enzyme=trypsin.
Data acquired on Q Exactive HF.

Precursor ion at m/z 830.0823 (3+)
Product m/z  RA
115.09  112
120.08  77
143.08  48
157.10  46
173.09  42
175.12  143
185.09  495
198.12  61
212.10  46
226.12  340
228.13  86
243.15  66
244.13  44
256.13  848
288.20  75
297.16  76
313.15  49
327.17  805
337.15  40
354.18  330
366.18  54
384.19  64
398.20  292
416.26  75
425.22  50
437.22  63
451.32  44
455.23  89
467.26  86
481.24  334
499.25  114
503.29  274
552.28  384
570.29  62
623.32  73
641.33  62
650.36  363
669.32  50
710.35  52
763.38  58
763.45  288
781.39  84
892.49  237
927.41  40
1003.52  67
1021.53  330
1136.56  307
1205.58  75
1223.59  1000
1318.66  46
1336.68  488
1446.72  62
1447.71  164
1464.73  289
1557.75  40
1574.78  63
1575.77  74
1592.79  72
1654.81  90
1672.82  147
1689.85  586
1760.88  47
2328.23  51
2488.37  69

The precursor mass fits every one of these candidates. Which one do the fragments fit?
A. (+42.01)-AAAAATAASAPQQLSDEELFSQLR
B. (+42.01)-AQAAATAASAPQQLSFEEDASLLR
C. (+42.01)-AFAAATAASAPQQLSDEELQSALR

(A)
Matched b and y ions by option: 22 for A, 5 for B and 2 for C.

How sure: very strong
Peak annotations:
175.12	y1
288.20	y2
416.26	y3
503.29	y4
650.36	y5
763.45	y6
892.49	y7
1021.53	y8
1136.56	y9
1223.59	y10
1336.68	y11
1464.73	y12
1592.79	y13
1689.85	y14
1760.88	y15
185.09	b2
256.13	b3
327.17	b4
398.20	b5
499.25	b6
570.29	b7
641.33	b8
243.15	y4-H2O^2+
1003.52	y8-H2O
1205.58	y10-H2O
1318.66	y11-H2O
1446.72	y12-H2O
1447.71	y12-NH3
1574.78	y13-H2O
1575.77	y13-NH3
1672.82	y14-NH3
481.24	b6-H2O
552.28	b7-H2O
623.32	b8-H2O
710.35	b9-H2O
781.39	b10-H2O
157.10	a2
228.13	a3
115.09	int(AA-CO)
143.08	int(AA)
173.09	int(AT)
198.12	int(PQ-CO)
226.12	int(PQ)
244.13	int(AAT)
297.16	int(APQ)
354.18	int(PQQ)
384.19	int(SAPQ)
425.22	int(APQQ)
467.26	int(PQQL)
669.32	int(PQQLSD)
120.08	imm F